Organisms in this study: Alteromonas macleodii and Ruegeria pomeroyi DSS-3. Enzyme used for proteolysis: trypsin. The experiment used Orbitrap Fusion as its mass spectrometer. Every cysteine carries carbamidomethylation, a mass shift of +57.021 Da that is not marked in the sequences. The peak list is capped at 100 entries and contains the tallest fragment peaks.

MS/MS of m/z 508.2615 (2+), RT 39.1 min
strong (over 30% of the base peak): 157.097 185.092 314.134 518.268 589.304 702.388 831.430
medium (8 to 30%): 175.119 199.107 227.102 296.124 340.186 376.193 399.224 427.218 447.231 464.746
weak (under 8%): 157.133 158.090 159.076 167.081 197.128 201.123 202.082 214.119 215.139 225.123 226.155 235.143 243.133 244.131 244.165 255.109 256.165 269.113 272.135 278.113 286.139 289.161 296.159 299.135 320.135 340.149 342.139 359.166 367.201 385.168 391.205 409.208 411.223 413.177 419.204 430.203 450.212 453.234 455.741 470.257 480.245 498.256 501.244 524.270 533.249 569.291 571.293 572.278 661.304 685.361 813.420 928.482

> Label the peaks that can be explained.
175.119 (y(1)) | 289.161 (y(2)) | 376.193 (y(3)) | 447.231 (y(4)) | 518.268 (y(5)) | 589.304 (y(6)) | 702.388 (y(7)) | 831.430 (y(8)) | 928.482 (y(9)) | 464.746 (y(9)^2) | 185.092 (b(2)) | 314.134 (b(3)) | 427.218 (b(4)) | 498.256 (b(5)) | 569.291 (b(6)) | 158.090 (y(1)-NH3) | 272.135 (y(2)-NH3) | 359.166 (y(3)-NH3) | 430.203 (y(4)-NH3) | 501.244 (y(5)-NH3) | 571.293 (y(6)-H2O) | 572.278 (y(6)-NH3) | 685.361 (y(7)-NH3) | 813.420 (y(8)-H2O) | 455.741 (y(9)-H2O^2) | 167.081 (b(2)-H2O) | 296.124 (b(3)-H2O) | 409.208 (b(4)-H2O) | 480.245 (b(5)-H2O) | 157.097 (a(2)) | 286.139 (a(3)) | 399.224 (a(4)) | 470.257 (a(5)) | 159.076 (int. AS) | 199.107 (int. PE-CO) | 202.082 (int. SN) | 214.119 (int. AAA) | 215.139 (int. EL-CO) | 225.123 (int. EL-H2O) | 227.102 (int. PE) | 243.133 (int. EL) | 256.165 (int. LAA) | 340.186 (int. PEL) | 411.223 (int. PELA)

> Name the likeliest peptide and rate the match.
1. SPELAAASNR [near certain]

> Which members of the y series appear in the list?
y1, y2, y3, y4, y5, y6, y7, y8 and y9.

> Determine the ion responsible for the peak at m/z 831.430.
The peak at m/z 831.430 belongs to y(8), i.e. the last 8 residues (ELAAASNR), charge 1+.

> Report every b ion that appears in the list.
b2, b3, b4, b5 and b6.